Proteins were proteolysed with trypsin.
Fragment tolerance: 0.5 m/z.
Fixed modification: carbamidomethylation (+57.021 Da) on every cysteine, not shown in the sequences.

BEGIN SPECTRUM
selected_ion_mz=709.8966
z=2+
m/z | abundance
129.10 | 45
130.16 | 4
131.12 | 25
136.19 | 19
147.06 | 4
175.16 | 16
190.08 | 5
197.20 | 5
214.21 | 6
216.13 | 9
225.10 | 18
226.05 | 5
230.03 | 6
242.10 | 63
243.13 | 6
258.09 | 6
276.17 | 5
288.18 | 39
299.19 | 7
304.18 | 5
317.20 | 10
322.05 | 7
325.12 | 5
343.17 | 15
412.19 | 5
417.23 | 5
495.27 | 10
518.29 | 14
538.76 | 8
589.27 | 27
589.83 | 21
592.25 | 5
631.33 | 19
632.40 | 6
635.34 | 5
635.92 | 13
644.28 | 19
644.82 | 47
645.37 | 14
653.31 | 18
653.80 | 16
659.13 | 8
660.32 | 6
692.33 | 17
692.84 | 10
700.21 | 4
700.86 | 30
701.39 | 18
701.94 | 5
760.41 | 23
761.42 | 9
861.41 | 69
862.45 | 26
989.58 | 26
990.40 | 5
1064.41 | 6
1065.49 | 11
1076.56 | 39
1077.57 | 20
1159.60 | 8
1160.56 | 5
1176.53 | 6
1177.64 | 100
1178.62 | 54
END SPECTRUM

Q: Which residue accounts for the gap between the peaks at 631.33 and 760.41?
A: The interval measures 129.08 and matches glutamate (E), residue mass 129.04.

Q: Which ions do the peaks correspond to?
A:
175.16  y1
214.21  a2
225.10  b2-NH3
242.10  b2
288.18  y2
325.12  b3-H2O
343.17  b3
412.19  b4-H2O
417.23  y3
495.27  y8 2+
518.29  y4
538.76  y9 2+
589.27  y10 2+
631.33  y5
632.40  y5 iso1
644.28  y11-H2O 2+
653.31  y11 2+
700.86  prec-H2O 2+
760.41  y6
761.42  y6 iso1
861.41  y7
862.45  y7 iso1
989.58  y8
990.40  y8 iso1
1076.56  y9
1077.57  y9 iso1
1159.60  y10-H2O
1177.64  y10
1178.62  y10 iso1

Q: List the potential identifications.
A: IQTSKTEITELR
ID confidence: 0.99

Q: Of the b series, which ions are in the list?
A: b2 and b3.

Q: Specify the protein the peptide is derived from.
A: Keratin, type I cytoskeletal 13 (KRT13, P13646), residues 314 to 325.

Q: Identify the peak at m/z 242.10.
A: The peak at m/z 242.10 is the ion b2, which here means the first 2 residues (IQ), charge 1+.